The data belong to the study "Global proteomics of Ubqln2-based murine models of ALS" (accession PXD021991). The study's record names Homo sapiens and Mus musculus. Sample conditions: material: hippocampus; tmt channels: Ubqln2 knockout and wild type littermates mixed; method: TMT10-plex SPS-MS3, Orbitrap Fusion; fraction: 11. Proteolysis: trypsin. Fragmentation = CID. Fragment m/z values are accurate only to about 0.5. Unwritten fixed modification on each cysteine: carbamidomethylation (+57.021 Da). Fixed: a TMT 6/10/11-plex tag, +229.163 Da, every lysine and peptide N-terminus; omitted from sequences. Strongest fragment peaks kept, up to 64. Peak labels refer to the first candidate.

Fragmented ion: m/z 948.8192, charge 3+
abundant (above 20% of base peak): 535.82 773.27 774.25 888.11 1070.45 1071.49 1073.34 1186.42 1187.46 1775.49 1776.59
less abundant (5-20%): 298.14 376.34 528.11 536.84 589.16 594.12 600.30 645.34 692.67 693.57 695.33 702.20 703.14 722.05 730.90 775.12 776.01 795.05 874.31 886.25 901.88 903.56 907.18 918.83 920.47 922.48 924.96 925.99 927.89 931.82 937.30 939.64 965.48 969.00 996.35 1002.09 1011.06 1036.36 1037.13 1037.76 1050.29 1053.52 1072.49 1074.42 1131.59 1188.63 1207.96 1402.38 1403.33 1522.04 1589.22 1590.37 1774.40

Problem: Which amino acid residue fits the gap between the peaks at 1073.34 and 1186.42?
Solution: Measured gap 113.08 versus residue mass 113.08: a match to leucine or isoleucine (L/I).

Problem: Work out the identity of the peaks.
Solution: {"773.27": "y5", "1070.45": "y8", "535.82": "y8++", "600.30": "y9++", "693.57": "y11++", "722.05": "y12++", "886.25": "y15++", "1187.46": "y21++", "645.34": "b4", "1073.34": "b8", "1186.42": "b9", "1402.38": "b11", "702.20": "b11++", "795.05": "b13++", "888.11": "b15++", "1036.36": "b18++", "692.67": "b11-H2O++", "774.25": "y5 M+1", "1071.49": "y8 M+1", "1074.42": "b8 M+1", "1403.33": "b11 M+1"}

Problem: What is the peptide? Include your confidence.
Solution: IQSSPMTVISEGEGEPAEPADNK [99%]

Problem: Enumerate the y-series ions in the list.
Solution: y5, y8, y9, y11, y12, y15 and y21.

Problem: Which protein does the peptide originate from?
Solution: NHS-like protein 1 (Nhsl1, Q8CAF4, Mus musculus), residues 1508 to 1530.

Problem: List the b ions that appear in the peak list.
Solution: b4, b8, b9, b11, b13, b15 and b18.